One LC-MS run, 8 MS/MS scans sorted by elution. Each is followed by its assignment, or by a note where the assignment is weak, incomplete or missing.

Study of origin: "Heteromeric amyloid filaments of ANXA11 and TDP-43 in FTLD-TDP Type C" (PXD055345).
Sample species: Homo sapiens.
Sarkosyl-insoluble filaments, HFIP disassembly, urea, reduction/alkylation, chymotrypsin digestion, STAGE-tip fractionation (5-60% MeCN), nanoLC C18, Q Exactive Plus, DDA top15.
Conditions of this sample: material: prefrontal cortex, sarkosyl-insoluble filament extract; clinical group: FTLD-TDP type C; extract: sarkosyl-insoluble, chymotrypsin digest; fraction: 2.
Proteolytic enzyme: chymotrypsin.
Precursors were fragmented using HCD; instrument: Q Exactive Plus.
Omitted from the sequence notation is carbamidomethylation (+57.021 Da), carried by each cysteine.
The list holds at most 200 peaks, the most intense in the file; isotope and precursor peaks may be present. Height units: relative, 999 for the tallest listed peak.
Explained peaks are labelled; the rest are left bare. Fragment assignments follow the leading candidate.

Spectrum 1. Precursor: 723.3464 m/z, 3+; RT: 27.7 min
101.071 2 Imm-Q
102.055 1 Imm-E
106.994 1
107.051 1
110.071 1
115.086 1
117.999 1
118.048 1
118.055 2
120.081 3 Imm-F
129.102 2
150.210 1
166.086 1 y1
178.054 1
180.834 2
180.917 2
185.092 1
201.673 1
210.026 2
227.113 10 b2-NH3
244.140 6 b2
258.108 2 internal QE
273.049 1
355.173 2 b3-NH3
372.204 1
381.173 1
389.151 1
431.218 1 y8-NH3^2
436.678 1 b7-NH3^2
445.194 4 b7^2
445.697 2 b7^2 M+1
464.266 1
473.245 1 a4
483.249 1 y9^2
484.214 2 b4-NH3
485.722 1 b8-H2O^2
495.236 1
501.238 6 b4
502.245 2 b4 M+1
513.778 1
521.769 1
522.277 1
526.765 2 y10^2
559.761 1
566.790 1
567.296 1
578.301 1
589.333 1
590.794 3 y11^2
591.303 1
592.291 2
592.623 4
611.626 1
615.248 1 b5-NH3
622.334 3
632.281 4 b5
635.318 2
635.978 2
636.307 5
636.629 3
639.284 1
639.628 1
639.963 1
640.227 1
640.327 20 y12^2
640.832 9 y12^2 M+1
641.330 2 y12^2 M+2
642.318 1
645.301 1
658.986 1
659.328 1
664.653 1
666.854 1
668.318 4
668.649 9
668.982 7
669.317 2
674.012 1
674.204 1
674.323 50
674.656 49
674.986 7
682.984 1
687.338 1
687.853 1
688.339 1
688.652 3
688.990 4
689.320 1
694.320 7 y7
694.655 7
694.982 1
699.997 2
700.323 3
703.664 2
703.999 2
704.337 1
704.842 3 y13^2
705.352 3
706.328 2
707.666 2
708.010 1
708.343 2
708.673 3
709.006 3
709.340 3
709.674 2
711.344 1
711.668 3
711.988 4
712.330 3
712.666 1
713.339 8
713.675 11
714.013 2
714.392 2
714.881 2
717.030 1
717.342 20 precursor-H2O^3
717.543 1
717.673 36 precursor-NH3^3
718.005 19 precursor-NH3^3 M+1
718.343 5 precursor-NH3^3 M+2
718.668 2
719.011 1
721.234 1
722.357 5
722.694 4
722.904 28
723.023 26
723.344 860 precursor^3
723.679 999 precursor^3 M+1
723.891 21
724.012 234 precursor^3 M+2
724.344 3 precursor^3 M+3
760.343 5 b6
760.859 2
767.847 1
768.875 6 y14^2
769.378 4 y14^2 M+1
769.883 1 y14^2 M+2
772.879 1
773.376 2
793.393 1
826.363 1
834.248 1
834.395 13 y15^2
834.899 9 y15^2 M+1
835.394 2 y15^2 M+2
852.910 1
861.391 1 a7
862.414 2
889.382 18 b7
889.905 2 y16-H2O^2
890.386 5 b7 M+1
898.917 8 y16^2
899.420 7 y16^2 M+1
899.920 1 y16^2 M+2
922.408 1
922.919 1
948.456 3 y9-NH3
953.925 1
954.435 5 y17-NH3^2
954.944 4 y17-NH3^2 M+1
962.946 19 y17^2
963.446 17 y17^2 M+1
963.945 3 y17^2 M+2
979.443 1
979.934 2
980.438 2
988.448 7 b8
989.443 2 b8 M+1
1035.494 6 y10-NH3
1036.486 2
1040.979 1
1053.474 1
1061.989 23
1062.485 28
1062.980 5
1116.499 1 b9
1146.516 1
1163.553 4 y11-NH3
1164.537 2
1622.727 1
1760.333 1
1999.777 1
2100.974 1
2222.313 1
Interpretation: SRQEMQEVQSSR[+28.0313]SGRGGNF (moderate) / SRQEMQEVQSSRSGR[+28.0313]GGNF (very weak)

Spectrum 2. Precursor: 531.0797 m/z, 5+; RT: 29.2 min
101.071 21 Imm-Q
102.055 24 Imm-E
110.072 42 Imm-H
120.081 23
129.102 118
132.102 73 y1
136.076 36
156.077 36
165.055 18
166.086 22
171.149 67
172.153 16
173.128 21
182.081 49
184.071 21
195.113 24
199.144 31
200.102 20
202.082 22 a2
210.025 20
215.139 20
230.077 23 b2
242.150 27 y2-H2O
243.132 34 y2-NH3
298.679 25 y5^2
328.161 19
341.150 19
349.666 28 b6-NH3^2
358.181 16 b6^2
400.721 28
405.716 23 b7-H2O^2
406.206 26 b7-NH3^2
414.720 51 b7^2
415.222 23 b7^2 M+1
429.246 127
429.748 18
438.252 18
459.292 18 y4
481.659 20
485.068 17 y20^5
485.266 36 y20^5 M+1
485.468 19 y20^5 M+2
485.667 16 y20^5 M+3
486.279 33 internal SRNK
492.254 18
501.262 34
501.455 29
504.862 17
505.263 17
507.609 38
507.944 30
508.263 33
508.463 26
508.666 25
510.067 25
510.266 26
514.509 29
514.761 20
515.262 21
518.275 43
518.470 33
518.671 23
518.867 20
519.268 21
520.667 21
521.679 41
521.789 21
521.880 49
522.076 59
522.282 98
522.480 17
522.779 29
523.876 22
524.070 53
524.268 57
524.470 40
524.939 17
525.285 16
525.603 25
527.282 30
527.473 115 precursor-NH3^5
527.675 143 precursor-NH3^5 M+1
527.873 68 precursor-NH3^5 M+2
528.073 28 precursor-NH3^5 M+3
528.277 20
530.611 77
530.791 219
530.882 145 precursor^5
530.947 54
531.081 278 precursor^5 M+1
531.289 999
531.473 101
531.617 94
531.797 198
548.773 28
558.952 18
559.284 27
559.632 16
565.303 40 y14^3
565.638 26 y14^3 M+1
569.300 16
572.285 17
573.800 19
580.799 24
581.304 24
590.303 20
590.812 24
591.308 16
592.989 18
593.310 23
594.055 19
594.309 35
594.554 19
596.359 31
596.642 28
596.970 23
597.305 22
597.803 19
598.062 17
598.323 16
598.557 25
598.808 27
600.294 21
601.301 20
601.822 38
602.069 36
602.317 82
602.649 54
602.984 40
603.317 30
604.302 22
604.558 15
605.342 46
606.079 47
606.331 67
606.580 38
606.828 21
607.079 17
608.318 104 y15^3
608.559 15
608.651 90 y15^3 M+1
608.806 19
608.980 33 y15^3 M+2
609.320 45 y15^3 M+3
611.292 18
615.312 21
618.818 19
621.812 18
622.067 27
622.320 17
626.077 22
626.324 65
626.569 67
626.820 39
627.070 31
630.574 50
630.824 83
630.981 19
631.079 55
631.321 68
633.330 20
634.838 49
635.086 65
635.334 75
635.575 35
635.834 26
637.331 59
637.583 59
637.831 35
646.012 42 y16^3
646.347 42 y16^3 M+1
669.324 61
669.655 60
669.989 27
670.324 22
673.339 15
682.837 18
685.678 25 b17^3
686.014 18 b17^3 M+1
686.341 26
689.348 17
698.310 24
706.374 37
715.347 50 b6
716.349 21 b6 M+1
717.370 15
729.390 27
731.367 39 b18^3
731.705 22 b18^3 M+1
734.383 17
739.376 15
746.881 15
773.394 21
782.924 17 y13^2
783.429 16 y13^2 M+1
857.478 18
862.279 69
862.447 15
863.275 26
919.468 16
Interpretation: NDSRNKIEELQQRKEADHKAQL isolated at M+1 (strong)

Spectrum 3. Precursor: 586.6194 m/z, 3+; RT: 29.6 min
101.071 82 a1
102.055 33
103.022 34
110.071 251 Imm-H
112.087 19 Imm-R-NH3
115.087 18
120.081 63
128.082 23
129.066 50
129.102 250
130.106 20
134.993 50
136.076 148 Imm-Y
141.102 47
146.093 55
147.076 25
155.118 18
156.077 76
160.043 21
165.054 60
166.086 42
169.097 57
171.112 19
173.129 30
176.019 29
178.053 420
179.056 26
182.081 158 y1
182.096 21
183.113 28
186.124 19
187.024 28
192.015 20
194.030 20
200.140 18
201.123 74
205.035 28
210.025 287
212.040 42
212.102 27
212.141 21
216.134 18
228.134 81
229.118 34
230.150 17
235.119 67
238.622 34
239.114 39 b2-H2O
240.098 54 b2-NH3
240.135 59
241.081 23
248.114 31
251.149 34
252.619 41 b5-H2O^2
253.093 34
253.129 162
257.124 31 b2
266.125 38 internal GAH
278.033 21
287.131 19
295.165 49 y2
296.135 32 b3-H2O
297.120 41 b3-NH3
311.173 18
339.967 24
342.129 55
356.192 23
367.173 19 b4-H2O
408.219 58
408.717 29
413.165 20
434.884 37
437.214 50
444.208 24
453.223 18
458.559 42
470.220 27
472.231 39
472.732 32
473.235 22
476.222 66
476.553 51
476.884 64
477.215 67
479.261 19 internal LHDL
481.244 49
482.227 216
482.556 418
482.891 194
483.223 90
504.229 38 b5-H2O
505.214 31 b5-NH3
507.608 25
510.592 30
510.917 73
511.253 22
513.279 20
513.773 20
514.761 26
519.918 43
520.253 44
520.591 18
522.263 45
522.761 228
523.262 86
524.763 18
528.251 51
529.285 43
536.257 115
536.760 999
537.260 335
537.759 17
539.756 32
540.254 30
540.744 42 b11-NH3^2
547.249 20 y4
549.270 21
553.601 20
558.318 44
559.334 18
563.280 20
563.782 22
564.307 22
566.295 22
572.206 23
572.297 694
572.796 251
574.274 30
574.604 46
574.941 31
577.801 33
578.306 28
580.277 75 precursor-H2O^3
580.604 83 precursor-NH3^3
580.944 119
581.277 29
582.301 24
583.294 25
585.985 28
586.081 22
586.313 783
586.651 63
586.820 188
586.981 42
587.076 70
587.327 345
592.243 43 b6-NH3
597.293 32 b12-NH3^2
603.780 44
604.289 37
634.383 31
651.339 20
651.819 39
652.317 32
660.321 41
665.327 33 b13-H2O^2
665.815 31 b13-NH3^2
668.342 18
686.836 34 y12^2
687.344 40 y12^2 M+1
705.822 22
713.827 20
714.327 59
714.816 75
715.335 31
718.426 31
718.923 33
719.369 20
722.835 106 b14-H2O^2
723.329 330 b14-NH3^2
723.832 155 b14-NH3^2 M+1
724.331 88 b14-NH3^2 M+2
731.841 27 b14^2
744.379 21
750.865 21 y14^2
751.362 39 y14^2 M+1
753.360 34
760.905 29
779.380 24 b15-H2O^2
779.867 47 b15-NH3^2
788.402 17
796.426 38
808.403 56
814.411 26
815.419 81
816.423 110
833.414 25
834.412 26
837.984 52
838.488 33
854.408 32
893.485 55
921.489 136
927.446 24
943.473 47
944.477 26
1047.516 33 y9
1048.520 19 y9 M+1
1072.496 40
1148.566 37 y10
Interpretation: QQGAHSTGSSRLHDLY isolated at M+1 (strong)

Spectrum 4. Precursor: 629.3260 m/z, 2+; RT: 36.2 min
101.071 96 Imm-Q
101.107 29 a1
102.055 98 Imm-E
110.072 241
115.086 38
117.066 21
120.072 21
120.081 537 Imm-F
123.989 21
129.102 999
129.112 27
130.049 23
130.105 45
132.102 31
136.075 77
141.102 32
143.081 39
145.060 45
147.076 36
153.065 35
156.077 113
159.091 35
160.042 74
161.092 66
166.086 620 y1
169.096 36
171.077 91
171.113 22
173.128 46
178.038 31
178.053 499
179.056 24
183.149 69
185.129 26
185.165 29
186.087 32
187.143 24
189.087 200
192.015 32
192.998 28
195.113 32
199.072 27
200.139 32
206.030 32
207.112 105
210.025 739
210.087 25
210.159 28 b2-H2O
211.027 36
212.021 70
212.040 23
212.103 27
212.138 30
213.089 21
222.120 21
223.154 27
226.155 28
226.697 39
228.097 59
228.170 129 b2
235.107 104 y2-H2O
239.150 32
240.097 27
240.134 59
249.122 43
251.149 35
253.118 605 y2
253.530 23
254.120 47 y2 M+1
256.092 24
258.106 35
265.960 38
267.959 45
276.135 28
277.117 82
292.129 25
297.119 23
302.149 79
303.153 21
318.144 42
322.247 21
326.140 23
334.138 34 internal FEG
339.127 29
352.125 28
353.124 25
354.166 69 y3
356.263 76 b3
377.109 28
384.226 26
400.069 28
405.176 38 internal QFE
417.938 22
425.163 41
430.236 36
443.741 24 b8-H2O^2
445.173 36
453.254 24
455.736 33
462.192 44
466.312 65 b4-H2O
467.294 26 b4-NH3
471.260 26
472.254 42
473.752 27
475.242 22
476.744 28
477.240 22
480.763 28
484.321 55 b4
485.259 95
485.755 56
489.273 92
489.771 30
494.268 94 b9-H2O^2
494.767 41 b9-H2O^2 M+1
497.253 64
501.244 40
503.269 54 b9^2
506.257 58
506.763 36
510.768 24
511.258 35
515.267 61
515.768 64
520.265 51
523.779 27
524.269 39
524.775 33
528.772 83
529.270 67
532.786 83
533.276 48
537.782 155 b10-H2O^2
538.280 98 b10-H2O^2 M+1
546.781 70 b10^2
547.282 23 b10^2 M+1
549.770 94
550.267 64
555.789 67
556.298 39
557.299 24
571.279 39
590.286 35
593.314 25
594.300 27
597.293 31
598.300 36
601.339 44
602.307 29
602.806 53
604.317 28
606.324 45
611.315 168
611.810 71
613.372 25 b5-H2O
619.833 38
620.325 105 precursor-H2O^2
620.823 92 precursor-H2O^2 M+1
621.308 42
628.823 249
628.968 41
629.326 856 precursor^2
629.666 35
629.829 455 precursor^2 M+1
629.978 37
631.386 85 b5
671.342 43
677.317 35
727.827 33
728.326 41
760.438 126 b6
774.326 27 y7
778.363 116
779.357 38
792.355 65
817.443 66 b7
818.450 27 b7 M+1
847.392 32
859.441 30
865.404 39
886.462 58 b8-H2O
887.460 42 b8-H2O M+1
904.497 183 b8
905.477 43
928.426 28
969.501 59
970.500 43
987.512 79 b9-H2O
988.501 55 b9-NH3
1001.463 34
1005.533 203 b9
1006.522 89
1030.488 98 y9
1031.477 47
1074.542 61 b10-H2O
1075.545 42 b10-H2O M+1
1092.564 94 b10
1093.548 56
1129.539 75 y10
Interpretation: KVKQFEGSTSF (very strong)

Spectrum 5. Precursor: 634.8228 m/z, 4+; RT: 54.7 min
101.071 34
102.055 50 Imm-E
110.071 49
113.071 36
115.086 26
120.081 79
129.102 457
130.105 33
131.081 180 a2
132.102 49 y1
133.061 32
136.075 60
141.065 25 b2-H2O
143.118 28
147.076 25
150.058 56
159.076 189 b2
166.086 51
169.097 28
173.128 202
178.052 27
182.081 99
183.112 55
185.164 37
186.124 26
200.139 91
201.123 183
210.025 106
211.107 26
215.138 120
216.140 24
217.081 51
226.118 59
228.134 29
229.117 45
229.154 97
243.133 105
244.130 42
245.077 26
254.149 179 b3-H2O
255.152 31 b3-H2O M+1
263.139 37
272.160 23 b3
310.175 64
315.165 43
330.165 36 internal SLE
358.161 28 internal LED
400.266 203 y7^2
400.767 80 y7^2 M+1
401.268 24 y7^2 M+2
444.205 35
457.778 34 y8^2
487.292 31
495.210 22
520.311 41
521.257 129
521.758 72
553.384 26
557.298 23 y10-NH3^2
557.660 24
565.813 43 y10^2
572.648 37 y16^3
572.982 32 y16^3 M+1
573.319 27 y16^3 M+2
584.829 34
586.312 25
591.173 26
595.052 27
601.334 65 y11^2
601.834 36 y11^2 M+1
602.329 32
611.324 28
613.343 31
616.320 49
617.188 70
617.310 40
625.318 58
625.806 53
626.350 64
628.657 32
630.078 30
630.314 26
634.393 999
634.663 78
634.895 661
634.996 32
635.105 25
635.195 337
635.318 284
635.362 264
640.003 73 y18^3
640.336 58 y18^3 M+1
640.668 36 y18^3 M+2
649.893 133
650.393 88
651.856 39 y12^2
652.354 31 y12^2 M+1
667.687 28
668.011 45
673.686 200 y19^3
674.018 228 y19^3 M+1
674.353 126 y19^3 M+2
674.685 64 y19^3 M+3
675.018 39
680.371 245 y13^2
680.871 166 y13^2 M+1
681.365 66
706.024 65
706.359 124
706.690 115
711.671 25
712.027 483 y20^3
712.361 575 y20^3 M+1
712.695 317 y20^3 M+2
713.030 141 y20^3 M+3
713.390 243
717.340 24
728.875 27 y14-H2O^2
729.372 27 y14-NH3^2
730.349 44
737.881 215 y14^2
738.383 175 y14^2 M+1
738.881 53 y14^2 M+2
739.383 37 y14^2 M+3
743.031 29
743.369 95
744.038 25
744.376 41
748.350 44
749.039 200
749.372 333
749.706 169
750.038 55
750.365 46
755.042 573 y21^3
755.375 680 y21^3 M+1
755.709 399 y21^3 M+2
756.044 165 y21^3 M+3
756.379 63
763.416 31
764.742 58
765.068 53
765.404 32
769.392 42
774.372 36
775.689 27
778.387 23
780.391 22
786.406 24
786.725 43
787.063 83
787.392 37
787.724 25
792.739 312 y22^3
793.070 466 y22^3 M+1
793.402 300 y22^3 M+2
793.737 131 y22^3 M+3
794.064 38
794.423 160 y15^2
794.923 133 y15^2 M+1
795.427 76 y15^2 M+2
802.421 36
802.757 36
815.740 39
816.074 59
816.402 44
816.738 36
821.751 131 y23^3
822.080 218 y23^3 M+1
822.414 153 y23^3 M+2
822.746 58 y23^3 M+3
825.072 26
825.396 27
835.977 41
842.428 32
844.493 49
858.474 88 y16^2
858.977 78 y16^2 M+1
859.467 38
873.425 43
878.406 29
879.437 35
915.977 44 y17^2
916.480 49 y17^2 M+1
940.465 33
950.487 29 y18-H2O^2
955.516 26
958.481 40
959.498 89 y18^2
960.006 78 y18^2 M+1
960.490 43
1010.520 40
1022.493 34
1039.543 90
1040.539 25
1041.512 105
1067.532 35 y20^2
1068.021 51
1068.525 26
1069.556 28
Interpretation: ASLEDTSDKLDGTASEDGRVRAKL isolated at M+2 (very strong)

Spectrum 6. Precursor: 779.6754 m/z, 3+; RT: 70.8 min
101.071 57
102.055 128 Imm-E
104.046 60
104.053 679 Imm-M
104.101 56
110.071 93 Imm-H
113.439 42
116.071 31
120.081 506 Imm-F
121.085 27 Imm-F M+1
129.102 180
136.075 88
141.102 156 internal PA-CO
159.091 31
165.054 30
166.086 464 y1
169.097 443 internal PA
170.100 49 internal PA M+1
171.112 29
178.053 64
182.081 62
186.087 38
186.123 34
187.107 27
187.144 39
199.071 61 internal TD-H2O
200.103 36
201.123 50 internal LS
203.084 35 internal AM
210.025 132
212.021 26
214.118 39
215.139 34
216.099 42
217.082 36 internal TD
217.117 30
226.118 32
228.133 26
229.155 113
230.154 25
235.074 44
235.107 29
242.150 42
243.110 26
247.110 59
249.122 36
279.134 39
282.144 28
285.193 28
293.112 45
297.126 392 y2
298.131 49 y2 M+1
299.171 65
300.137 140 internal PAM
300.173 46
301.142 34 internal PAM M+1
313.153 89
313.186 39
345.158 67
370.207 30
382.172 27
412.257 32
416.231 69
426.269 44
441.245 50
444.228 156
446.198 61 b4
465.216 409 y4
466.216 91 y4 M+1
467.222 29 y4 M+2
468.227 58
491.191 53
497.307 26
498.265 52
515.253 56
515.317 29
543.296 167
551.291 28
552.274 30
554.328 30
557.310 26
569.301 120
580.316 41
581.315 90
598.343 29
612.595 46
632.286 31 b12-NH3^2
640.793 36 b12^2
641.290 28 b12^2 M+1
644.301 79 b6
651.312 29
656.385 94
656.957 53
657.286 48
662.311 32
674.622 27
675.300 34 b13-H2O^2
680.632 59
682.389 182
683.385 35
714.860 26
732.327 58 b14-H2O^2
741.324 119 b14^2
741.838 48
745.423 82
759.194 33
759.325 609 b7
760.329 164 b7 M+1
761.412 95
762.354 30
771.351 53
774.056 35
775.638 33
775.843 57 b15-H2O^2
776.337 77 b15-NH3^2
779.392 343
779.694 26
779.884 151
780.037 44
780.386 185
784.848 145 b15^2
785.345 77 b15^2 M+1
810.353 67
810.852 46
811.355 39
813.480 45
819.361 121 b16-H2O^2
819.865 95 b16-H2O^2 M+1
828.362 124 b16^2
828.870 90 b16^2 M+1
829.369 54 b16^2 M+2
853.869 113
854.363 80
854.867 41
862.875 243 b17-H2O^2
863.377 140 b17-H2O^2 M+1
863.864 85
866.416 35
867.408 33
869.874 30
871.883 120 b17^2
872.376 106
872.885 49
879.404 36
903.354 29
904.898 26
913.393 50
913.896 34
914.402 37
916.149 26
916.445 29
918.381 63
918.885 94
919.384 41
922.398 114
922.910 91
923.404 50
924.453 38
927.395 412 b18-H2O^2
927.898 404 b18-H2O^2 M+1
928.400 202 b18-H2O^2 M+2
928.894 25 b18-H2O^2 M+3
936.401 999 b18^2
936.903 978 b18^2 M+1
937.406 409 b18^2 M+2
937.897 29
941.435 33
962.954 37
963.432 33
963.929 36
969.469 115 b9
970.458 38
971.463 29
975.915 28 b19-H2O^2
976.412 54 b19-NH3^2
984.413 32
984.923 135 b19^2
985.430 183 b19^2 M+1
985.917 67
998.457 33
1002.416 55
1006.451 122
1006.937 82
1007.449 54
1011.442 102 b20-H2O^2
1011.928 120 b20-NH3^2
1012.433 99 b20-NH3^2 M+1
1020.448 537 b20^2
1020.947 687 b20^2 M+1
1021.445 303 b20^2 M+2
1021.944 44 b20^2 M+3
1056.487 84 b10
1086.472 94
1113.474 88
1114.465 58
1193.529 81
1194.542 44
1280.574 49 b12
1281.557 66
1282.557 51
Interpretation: DSSRPTDPLSHSSNSSSEPAMF isolated at M+1 (very strong)

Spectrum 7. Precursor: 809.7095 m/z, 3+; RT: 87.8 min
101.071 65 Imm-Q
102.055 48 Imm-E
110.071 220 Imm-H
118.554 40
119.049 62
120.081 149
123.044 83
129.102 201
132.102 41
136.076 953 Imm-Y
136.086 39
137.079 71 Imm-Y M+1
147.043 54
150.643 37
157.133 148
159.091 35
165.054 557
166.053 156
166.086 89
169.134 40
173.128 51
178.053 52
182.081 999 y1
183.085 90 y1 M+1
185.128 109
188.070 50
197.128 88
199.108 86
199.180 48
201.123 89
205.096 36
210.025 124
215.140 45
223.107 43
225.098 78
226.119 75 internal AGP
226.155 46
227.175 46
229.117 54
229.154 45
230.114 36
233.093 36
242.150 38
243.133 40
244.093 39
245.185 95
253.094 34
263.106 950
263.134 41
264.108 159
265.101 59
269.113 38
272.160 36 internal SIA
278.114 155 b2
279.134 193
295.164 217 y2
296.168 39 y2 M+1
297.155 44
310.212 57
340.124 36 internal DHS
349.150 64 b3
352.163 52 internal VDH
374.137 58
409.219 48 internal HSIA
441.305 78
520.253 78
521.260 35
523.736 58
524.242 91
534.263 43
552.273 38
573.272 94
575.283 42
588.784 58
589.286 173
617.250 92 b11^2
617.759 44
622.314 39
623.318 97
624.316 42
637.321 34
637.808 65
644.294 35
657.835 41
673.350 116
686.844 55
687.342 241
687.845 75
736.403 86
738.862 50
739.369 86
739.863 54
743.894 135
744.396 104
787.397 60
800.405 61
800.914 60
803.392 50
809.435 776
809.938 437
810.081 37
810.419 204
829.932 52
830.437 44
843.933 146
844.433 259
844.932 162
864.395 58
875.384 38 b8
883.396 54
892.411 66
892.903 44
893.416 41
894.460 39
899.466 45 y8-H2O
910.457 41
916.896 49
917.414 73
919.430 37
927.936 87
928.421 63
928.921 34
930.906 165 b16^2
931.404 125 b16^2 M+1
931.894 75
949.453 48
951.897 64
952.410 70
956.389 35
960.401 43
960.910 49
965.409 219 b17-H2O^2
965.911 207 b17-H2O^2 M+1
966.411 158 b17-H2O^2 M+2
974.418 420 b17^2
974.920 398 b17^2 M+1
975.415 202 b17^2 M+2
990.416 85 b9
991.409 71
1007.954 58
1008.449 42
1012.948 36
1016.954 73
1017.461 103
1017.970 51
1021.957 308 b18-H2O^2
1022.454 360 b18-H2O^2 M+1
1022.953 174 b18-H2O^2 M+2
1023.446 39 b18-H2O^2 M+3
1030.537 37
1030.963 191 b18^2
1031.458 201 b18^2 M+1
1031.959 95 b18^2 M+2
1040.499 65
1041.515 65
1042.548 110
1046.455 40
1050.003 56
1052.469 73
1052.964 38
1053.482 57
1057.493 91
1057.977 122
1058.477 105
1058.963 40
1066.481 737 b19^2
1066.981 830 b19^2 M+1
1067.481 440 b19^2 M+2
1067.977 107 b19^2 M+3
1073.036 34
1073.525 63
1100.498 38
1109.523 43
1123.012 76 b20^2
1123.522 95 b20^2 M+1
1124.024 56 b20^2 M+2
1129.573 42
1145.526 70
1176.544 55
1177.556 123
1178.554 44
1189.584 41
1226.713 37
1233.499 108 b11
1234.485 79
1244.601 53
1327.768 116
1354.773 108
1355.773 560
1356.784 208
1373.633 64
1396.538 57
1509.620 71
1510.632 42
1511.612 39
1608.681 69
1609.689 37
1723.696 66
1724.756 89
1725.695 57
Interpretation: YNAGPKDEDQDYIVDHSIAIY isolated at M+1 (very strong)

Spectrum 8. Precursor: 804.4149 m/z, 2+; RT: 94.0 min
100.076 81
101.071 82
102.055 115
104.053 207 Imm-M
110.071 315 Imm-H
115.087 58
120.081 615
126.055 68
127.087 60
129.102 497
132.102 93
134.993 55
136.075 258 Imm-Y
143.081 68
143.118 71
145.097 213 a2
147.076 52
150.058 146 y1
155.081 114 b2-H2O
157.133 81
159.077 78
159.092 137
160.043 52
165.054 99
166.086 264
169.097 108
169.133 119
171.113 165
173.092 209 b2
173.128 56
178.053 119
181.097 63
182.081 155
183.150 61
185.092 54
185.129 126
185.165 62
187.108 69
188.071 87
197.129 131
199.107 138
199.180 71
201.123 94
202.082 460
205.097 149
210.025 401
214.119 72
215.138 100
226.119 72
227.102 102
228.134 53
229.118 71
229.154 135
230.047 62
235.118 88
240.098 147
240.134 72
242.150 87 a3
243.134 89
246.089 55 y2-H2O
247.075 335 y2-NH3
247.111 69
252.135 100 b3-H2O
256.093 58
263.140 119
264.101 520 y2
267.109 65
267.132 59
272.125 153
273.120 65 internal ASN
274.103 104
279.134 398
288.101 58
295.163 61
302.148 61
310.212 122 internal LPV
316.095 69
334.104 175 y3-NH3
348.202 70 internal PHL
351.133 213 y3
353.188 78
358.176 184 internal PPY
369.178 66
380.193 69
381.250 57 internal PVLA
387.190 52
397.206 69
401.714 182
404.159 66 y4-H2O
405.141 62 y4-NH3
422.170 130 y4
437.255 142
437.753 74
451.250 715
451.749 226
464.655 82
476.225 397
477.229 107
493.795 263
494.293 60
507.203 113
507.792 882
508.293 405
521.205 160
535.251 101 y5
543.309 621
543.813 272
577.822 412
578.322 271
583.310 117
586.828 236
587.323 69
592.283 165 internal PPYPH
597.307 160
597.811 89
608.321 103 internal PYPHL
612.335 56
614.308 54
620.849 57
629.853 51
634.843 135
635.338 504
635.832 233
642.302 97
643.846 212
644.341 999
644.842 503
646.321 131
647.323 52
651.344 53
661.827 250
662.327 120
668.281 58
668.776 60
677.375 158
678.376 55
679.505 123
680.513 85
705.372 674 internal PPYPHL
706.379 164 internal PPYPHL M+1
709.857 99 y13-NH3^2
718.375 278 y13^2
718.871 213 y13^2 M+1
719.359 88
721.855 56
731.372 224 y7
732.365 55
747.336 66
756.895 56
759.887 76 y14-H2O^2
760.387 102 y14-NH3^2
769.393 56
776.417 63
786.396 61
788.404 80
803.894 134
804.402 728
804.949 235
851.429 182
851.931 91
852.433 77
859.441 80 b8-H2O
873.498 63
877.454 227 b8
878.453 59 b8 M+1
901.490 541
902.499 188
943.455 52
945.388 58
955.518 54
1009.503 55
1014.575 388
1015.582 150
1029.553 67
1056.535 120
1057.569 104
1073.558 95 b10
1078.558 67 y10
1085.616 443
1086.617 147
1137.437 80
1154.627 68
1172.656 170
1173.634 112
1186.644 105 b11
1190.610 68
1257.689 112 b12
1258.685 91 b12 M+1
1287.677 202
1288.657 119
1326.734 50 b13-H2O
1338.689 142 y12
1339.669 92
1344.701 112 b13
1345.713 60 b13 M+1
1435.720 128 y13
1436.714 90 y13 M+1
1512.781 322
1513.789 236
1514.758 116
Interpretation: ATPPYPHLPVLASNM (very strong)